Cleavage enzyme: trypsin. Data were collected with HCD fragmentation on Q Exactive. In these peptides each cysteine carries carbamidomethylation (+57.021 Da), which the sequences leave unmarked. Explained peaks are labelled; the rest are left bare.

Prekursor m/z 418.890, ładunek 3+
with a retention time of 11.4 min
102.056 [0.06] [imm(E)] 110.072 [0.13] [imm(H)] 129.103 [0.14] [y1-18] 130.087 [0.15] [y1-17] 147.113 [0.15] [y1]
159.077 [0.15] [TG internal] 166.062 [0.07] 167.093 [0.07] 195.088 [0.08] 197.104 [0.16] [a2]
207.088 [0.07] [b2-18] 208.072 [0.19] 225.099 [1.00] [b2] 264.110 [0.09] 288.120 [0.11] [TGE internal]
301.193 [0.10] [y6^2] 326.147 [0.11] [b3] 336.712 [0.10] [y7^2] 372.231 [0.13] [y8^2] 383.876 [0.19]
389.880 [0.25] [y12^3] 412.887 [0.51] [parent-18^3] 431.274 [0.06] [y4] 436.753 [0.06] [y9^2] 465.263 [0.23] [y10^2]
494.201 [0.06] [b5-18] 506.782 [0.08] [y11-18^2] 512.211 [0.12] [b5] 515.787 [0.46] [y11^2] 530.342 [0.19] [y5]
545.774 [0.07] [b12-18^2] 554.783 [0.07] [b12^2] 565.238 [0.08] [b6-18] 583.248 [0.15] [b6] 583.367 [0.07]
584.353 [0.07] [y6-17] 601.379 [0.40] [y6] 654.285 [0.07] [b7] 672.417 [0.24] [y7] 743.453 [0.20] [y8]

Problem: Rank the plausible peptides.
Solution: {"SHTGEAAAVRGAK": 0.99}